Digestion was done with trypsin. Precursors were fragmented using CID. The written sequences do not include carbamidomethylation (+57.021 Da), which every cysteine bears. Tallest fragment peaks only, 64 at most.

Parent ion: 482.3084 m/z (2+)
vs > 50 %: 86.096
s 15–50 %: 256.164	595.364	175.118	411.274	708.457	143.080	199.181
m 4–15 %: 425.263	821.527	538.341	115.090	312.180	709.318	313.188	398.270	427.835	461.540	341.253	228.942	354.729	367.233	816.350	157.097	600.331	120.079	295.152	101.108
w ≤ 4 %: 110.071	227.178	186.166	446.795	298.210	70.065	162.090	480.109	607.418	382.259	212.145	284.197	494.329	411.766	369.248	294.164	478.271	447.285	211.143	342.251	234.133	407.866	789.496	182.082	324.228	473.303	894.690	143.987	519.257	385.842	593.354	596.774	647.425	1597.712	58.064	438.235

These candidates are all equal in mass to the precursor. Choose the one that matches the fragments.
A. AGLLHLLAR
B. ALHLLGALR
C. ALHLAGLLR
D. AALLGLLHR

Answer D: AALLGLLHR.

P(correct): 0.99
What each peak is: {"175.118": "y1", "312.180": "y2", "425.263": "y3", "538.341": "y4", "595.364": "y5", "708.457": "y6", "354.729": "y6++", "821.527": "y7", "411.274": "y7++", "446.795": "y8++", "143.080": "b2", "256.164": "b3", "369.248": "b4", "789.496": "b8", "294.164": "y2-H2O", "295.152": "y2-NH3", "341.253": "a4", "473.303": "precursor-H2O++", "284.197": "int. LLG", "298.210": "int. ALL", "86.096": "Imm-L/I", "110.071": "Imm-H"}